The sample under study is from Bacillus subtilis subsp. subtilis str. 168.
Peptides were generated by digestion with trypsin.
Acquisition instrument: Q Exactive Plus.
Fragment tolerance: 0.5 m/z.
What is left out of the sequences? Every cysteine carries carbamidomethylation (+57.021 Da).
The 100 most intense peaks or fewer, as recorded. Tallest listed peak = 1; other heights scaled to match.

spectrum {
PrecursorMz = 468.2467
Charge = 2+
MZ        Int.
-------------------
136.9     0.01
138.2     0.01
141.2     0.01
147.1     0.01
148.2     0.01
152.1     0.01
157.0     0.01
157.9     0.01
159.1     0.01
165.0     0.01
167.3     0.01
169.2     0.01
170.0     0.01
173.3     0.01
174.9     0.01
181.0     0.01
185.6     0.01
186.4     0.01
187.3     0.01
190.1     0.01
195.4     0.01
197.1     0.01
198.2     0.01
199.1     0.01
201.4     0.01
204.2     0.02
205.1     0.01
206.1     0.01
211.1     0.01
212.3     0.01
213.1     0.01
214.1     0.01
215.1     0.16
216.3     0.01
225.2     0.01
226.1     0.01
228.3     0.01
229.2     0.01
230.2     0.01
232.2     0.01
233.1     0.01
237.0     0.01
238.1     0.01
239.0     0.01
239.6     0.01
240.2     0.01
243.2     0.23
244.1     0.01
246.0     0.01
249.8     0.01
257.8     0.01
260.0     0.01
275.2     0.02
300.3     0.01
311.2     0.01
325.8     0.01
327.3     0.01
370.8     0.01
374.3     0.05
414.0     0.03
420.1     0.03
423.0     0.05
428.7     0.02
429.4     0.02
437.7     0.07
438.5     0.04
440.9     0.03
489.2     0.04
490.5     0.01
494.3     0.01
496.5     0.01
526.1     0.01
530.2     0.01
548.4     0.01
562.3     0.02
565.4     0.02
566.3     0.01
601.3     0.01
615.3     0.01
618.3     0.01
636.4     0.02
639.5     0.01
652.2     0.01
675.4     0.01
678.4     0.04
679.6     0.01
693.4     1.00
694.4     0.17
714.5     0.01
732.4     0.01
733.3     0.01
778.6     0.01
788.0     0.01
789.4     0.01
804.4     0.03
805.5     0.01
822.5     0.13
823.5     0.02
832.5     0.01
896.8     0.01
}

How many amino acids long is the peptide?
It contains 9 residues.

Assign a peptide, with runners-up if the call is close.
IEGFDVAGK
Confidence in the match: 99%

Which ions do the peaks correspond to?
{"693.4": "y7", "243.2": "b2", "694.4": "y7 isotope", "215.1": "a2", "822.5": "y8", "374.3": "y4", "489.2": "y5", "804.4": "y8-H2O", "562.3": "b5", "275.2": "y3", "636.4": "y6", "823.5": "y8 isotope", "805.5": "y8-H2O isotope"}

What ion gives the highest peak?
m/z 693.4 corresponds to y7, i.e. the last 7 residues (GFDVAGK), charge 1+.

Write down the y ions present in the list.
y3, y4, y5, y6, y7 and y8.

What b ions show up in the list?
b2 and b5.